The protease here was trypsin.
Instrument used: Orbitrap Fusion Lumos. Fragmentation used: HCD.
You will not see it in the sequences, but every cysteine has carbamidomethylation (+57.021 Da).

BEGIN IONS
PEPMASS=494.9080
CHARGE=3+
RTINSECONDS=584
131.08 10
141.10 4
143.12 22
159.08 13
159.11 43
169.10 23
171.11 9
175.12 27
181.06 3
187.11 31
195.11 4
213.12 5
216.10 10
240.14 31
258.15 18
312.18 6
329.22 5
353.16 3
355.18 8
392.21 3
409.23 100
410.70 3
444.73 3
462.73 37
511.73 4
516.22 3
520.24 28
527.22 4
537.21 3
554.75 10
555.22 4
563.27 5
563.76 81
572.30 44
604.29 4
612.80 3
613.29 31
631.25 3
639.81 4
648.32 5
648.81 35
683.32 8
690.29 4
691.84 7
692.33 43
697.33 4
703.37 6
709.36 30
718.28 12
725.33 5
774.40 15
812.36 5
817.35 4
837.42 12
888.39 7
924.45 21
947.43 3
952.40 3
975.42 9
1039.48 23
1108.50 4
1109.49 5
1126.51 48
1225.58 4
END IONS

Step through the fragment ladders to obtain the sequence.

A precursor at m/z 494.9080 with charge 3+ means a neutral mass of 1481.702 Da.

y series from the C-terminal end, starting value H2O + H+ (19.018):
y1 175.12: +156.10 = R
y2 312.18: +137.06 = H
y3 409.23: +97.05 = P
y4 572.30: +163.07 = Y
y5 709.36: +137.06 = H
y6 837.42: +128.06 = Q
y7 924.45: +87.03 = S
y8 1039.48: +115.03 = a gap consistent with D
y9 1126.51: +87.03 = S
y10 1225.58: +99.07 = V
Mass difference, last y ion to MH+: 257.13 = tentatively A + W, or E + K, or R + T, order unknown

From the N-terminus, the b series, with one proton (1.007) as its origin:
b2 187.11: +186.10 = tentatively S + V, order unknown
b3 258.15: +71.04 = A

The steps fix <gap 186.10>AVS<gap 115.03>SQHYPHR, where a mass stands for residues that they leave open.

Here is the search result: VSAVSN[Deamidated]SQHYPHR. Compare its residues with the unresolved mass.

Gap 186.10 -> VS (186.100)
Gap 115.03 -> N[Deamidated] (115.027)
The whole peptide comes to 1481.701 Da, against 1481.702 measured.

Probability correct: 0.99
Interpreted peaks: 175.12 y1, 312.18 y2, 409.23 y3, 572.30 y4, 709.36 y5, 355.18 y5++, 837.42 y6, 924.45 y7, 462.73 y7++, 1039.48 y8, 520.24 y8++, 1126.51 y9, 563.76 y9++, 1225.58 y10, 613.29 y10++, 648.81 y11++, 692.33 y12++, 187.11 b2, 258.15 b3, 392.21 y3-NH3, 410.70 y6-NH3++, 511.73 y8-NH3++, 1108.50 y9-H2O, 1109.49 y9-NH3, 554.75 y9-H2O++, 604.29 y10-H2O++, 639.81 y11-H2O++, 683.32 y12-H2O++, 169.10 b2-H2O, 240.14 b3-H2O, 159.11 a2, 131.08 internal SA-CO, 143.12 internal AV-CO, 159.08 internal SA, 171.11 internal AV, 216.10 internal SQ, 353.16 internal SQH, 516.22 internal SQHY